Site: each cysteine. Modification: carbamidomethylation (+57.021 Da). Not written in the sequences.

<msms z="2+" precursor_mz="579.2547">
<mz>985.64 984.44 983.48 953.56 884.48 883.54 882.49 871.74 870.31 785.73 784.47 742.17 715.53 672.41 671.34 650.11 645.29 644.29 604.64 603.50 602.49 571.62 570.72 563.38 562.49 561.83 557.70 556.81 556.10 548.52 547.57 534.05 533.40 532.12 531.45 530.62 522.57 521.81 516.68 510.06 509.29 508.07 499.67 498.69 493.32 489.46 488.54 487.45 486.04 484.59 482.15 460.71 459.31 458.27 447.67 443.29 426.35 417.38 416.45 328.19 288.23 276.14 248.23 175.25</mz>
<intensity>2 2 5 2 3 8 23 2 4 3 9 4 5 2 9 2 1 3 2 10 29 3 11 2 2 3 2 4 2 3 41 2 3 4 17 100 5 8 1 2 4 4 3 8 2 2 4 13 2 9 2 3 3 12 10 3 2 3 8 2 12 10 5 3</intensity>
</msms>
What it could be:
#1 DM(ox)GKPGLS(ph)TR, highly likely, 90%
Formula: C43H77N14O19PS
Precursor error: +0.1 ppm
Backbone bonds with an ion: 5 of 9
Precursor neutral mass: 1156.495 Da
Order taken from the database: M2-G6
Assigned peaks:
175.25	y1
276.14	y2
443.29	y3
458.27	y4-H3PO4
459.31	y4-H3PO4 isotope
521.81	y9++
530.62	parent-H3PO4++
570.72	parent-H2O++
602.49	b6
603.50	b6 isotope
715.53	b7
784.47	b8-H3PO4
882.49	b8
883.54	b8 isotope
983.48	b9
984.44	b9 isotope

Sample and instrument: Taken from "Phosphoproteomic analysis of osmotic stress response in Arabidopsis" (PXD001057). Material from Arabidopsis thaliana was analysed. Recorded for this sample: strain: Columbia-0; genotype: wild type; time: 10 d growth, 5 min treatment; medium: modified Murashige and Skoog liquid medium with 1% sucrose; extract: soluble fraction, phosphopeptides enriched by TiO2; fraction: SCX fraction 5. Recorded on LTQ Orbitrap. The fragment scans are low resolution (about ±0.5 m/z).